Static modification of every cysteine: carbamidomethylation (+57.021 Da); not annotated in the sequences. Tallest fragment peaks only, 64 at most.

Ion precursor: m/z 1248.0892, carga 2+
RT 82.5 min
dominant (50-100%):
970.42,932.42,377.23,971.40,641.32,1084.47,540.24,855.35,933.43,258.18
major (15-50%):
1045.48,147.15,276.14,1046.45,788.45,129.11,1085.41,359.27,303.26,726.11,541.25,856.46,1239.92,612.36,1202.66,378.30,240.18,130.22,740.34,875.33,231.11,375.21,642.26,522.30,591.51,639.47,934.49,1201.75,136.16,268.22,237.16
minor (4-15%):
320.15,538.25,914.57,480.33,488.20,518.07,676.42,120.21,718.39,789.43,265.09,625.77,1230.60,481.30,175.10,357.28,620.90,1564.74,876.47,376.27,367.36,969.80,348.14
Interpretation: YRYEQDDNPLGVIGSFTYTEK, confident
PTMs: none
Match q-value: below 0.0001
Measured neutral mass: 2494.164 Da
Labelled peaks: 147.15 = y1; 276.14 = y2; 377.23 = y3; 540.24 = y4; 641.32 = y5; 788.45 = y6; 875.33 = y7; 932.42 = y8; 1045.48 = y9; 1201.75 = y11; 320.15 = b2; 612.36 = b4; 740.34 = b5; 855.35 = b6; 970.42 = b7; 1084.47 = b8; 676.42 = b11++; 129.11 = y1-H2O; 258.18 = y2-H2O; 359.27 = y3-H2O; 522.30 = y4-H2O; 303.26 = b2-NH3; 120.21 = imm F; 378.30 = y3 13C; 541.25 = y4 13C; 642.26 = y5 13C; 789.43 = y6 13C; 856.46 = b6 13C; 876.47 = y7 13C; 933.43 = y8 13C; 1085.41 = b8 13C

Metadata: The specimen is from Salmonella phage SPN3US. Conditions of this sample: material: cells; medium: M9CA medium with glucose. The proteins underwent trypsin digestion. Mass spectrometer: Orbitrap Fusion Lumos. Fragment masses are of low resolution, good to about 0.5 m/z.